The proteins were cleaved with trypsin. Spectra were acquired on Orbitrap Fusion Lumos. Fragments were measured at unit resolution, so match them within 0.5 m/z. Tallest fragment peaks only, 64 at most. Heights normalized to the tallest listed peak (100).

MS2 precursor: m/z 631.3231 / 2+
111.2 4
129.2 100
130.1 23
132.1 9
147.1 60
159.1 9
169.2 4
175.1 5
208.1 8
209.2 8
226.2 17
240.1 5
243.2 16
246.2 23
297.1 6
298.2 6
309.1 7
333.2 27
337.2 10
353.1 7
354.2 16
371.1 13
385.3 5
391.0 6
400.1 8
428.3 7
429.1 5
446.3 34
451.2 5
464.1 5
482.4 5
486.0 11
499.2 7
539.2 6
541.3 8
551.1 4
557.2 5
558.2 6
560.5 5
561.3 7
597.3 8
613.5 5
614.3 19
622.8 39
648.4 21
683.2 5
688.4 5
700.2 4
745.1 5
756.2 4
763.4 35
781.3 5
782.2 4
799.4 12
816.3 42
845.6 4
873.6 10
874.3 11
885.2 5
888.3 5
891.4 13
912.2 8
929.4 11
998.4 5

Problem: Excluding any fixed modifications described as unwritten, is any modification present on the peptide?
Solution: No, none to report.

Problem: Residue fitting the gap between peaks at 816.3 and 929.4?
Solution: The interval measures 113.1 and matches leucine or isoleucine (L/I), residue mass 113.1.

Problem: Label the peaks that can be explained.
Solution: 147.1 -> y1 +K, 246.2 -> y2 +V, 333.2 -> y3 +S, 446.3 -> y4 +L, 561.3 -> y5 +D, 648.4 -> y6 +S, 763.4 -> y7 +D, 891.4 -> y8 +Q, 243.2 -> b2 +KN, 371.1 -> b3 +Q, 499.2 -> b4 +Q, 614.3 -> b5 +D, 816.3 -> b7 +SD, 929.4 -> b8 +L, 129.2 -> y1-H2O, 428.3 -> y4-H2O, 226.2 -> b2-NH3, 353.1 -> b3-H2O, 354.2 -> b3-NH3, 482.4 -> b4-NH3, 597.3 -> b5-NH3, 998.4 -> b9-H2O

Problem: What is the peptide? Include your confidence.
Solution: KNQQDSDLSVK
P(correct): 0.99

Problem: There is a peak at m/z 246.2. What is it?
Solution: You are looking at y2 at m/z 246.2, which corresponds to the last 2 residues (VK), charge 1+.

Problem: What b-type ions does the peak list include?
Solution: b2, b3, b4, b5, b7 and b8.

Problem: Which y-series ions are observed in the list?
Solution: y1, y2, y3, y4, y5, y6, y7 and y8.